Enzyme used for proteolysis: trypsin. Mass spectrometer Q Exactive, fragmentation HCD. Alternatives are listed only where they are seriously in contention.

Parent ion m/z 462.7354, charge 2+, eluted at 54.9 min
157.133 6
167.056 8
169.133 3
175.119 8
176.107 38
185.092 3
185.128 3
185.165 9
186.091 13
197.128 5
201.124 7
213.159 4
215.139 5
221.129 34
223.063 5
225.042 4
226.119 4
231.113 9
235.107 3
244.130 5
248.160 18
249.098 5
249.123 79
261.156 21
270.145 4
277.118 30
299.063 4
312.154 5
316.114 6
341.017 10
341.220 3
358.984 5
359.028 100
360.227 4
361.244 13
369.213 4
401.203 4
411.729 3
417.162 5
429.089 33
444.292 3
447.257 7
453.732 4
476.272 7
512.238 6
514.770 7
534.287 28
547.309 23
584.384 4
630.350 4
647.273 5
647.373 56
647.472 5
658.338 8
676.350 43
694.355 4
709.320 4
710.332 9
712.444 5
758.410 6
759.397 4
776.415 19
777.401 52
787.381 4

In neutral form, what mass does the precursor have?
923.456 Da, from (m/z − 1.00728) × 2.

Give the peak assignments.
248.160: y2, 361.244: y3, 476.272: y4, 547.309: y5, 676.350: y6, 777.401: y7, 249.123: b2, 658.338: y6-H2O, 231.113: b2-H2O, 221.129: a2, 453.732: prec-H2O++, 316.114: internal-EAD, 401.203: internal-ADLT, 417.162: internal-TEAD

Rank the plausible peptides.
1. FTEADLTK (confidence 99%)